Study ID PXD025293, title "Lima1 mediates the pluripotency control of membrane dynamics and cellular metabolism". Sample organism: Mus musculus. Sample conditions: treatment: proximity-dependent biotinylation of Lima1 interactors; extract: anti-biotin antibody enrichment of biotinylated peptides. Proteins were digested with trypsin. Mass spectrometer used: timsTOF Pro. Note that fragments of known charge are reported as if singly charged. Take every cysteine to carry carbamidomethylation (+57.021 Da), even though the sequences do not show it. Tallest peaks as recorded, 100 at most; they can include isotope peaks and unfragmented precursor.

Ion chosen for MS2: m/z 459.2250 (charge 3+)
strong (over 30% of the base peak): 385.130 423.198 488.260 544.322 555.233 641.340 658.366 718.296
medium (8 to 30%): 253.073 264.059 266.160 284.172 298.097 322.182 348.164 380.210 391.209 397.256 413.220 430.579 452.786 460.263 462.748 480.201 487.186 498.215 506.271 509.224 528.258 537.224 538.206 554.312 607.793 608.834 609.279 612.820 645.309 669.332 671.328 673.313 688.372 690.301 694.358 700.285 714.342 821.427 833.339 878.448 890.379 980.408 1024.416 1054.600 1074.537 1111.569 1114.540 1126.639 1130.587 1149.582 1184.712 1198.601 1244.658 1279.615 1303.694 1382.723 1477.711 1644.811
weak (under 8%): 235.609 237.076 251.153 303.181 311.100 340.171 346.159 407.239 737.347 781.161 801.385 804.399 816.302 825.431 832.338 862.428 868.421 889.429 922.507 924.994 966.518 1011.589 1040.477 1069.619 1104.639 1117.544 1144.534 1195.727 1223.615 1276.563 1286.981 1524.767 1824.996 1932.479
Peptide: CHSLGYNFIHK
P(correct): 0.99
Modified residues: only the fixed ones
Molecular formula: C62H90N18O16S
Monoisotopic mass: 1374.6503 Da
Mass error: +2.1 ppm
Explained intensity: 36%
Bond coverage: 8 of 10
Protein match: Ras-specific guanine nucleotide-releasing factor RalGPS2 (Ralgps2, Q9ERD6)
Order taken from the database: C1-H2, H10-K11
Explained peaks:
- 266.160: y2-H2O
- 284.172: y2
- 298.097: b2
- 385.130: b3
- 397.256: y3
- 480.201: b4-H2O
- 498.215: b4
- 537.224: b5-H2O
- 544.322: y4
- 555.233: b5
- 641.340: y5-NH3
- 658.366: y5
- 690.301: a6
- 700.285: b6-H2O
- 718.296: b6
- 804.399: y6-NH3
- 821.427: y6
- 832.338: b7
- 878.448: y7
- 1198.601: y10-NH3